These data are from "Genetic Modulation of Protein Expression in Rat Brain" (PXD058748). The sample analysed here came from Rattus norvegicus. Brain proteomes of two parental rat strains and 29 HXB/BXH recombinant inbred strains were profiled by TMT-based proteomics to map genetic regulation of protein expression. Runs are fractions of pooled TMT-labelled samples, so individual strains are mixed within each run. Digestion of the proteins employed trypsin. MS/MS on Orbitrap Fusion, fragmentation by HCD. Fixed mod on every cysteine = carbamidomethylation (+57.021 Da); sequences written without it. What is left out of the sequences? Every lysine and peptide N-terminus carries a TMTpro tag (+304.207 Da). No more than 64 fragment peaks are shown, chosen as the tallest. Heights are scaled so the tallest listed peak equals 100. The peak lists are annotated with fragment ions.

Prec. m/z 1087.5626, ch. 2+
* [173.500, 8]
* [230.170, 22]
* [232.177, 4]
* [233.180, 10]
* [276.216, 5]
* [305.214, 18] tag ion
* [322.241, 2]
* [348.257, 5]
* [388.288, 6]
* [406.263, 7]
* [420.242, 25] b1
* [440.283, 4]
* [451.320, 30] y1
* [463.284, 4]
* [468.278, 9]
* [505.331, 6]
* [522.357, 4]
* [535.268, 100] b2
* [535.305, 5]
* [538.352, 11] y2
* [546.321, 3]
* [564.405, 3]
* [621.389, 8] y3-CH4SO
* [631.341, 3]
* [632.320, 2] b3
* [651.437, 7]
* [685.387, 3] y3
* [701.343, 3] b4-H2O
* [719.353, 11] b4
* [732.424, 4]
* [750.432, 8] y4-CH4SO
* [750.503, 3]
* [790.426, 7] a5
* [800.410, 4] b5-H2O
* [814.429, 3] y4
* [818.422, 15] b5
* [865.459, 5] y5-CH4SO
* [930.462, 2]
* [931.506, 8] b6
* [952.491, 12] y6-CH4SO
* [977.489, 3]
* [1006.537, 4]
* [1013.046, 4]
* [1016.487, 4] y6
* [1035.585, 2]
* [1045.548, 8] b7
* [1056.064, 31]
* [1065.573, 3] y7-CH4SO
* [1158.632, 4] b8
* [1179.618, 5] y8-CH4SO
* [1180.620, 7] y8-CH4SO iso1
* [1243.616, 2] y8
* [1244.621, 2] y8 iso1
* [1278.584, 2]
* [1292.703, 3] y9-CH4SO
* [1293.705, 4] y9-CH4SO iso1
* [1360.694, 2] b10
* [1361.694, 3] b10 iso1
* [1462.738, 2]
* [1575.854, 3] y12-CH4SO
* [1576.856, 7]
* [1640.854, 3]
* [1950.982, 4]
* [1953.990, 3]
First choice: DDPSVINISDEM[Oxidation]SK, 0.99
Molecular formula: C79[13C]14H154N18[15N]4O34S
Monoisotopic mass: 2173.1070 Da
Error: +1.7 ppm
Share of listed intensity explained: 63%
Cleavages seen: 12 of 13
From protein: Sodium-driven chloride bicarbonate exchanger (Slc4a10, Q80ZA5)
Protein positions: 1076-1089
Measured neutral mass: 2173.111 Da